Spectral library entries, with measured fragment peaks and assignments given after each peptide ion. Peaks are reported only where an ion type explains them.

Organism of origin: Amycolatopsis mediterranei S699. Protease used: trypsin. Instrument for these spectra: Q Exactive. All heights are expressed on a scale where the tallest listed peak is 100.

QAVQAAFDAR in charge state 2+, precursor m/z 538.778
84.045	15	imm. Q-NH3
101.071	25	a1
120.081	7	imm. F
158.092	4	y1-NH3
172.108	24	a2
175.119	16	y1
182.092	28	b2-H2O
183.076	8	b2-NH3
200.103	35	b2
228.134	13	int VQ
246.156	100	y2
281.160	11	b3-H2O
282.143	17	b3-NH3
299.171	27	b3
361.183	10	y3
380.689	8	y7-H2O^2+
409.220	8	b4-H2O
410.202	9	b4-NH3
480.257	4	b5-H2O
481.242	8	b5-NH3
508.251	13	y4
529.771	23	parent-H2O^2+
551.291	4	b6-H2O
579.288	35	y5
650.324	59	y6
760.372	6	y7-H2O
761.359	23	y7-NH3
778.383	41	y7
813.385	13	b8-H2O
877.451	34	y8
948.491	7	y9
Est. probability: 99%